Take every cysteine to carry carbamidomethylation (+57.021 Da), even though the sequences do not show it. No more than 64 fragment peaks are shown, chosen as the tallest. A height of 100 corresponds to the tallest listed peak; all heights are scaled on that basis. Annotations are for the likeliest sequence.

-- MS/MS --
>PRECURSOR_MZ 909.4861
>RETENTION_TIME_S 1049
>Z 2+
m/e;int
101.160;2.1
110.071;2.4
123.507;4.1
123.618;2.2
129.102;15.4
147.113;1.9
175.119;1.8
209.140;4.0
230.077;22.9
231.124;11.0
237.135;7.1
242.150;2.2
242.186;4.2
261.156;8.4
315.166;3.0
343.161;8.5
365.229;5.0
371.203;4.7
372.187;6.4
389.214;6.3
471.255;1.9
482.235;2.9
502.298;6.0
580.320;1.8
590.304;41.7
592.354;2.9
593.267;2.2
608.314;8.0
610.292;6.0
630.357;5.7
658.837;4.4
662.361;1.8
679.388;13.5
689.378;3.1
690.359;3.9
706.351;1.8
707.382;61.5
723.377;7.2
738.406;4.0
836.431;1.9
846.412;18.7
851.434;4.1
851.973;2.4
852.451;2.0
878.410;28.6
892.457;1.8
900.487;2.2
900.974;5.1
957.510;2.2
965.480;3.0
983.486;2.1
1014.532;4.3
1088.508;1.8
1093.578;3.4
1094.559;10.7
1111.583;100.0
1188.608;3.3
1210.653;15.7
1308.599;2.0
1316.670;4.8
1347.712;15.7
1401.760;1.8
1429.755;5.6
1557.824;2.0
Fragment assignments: {"147.113": "y(1) +K", "261.156": "y(2) +N", "389.214": "y(3) +Q", "502.298": "y(4) +I", "630.357": "y(5) +Q", "900.487": "y(8) +GNV", "957.510": "y(9) +G", "1014.532": "y(10) +G", "1111.583": "y(11) +P", "1210.653": "y(12) +V", "1347.712": "y(13) +H", "738.406": "y(14)²⁺ +K", "851.973": "y(16)²⁺ +NI", "230.077": "b(2) +DN", "343.161": "b(3) +I", "471.255": "b(4) +K", "608.314": "b(5) +H", "707.382": "b(6) +V", "1188.608": "b(12)", "1316.670": "b(13) +Q", "658.837": "b(13)²⁺", "1429.755": "b(14) +I", "1557.824": "b(15) +Q", "836.431": "b(16)²⁺ +N", "129.102": "y(1)-H2O", "371.203": "y(3)-H2O", "372.187": "y(3)-NH3", "1094.559": "y(11)-NH3", "590.304": "b(5)-H2O", "689.378": "b(6)-H2O", "690.359": "b(6)-NH3", "315.166": "a(3)", "580.320": "a(5)", "679.388": "a(6)", "1401.760": "a(14)", "900.974": "prec-NH3²⁺", "209.140": "internal HV-CO", "237.135": "internal HV", "242.150": "internal QI", "242.186": "internal IK", "365.229": "internal KHV", "482.235": "internal PGGGNV", "110.071": "imm(H)"}
Proposed peptide: DNIKHVPGGGNVQIQNK
Estimated confidence: 99%
Other possibilities: none found
Modifications: none
Elemental formula: C77H128N26O25
Precursor error: +1.8 ppm
Cleavages seen: 14 of 16
Neutral mass: 1816.958 Da
Residues whose order the peaks leave open: G10-V12

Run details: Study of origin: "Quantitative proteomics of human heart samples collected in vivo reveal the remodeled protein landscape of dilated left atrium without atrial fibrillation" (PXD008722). The origin of the sample is Homo sapiens. Sample details: material: right atrium biopsy; clinical group: mitral valve regurgitation; fraction: 6. Digested with trypsin. Instrument: Q Exactive, HCD.